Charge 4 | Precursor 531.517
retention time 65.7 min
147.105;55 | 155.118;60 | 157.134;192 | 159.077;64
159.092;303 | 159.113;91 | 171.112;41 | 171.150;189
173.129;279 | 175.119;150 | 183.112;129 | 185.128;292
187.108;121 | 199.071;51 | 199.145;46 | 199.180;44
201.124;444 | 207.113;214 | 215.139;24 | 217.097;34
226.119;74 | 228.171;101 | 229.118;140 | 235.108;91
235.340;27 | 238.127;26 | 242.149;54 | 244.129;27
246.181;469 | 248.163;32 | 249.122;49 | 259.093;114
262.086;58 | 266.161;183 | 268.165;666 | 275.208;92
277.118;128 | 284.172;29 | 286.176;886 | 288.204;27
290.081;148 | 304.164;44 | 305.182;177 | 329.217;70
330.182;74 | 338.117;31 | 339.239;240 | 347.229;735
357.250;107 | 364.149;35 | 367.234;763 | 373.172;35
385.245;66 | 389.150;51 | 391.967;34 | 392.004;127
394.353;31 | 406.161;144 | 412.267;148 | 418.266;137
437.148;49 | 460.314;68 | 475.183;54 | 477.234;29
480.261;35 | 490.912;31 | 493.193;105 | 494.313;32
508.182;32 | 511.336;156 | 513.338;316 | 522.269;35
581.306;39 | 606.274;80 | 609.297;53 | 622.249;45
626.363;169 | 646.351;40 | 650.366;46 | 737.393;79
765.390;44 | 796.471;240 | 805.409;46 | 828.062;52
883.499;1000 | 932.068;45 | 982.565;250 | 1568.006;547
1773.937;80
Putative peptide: ISFEEFC(cam)EVVSGLDVHKK
Estimated confidence: 99%
Could also be: none
Calculated monoisotopic mass: 2122.0405 Da; Intensity explained: 41%; Backbone bonds with an ion: 10 of 17; Observed mass: 2122.039 Da
Fragment assignments: 275.21 -> y2, 412.27 -> y3, 511.34 -> y4, 626.36 -> y5, 796.47 -> y7, 266.16 -> y7+++, 883.50 -> y8, 982.57 -> y9, 201.12 -> b2, 477.23 -> b4, 606.27 -> b5, 494.31 -> y4-NH3, 183.11 -> b2-H2O, 330.18 -> b3-H2O, 173.13 -> a2, 226.12 -> int VSG-H2O, 244.13 -> int VSG, 268.17 -> int VVS-H2O, 286.18 -> int VVS, 364.15 -> int SFE, 373.17 -> int SGLD, 389.15 -> int C(cam)EV, 406.16 -> int FEE, 437.15 -> int EFC(cam), 493.19 -> int SFEE

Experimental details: Taxon: Schistosoma mansoni. Protease used: trypsin.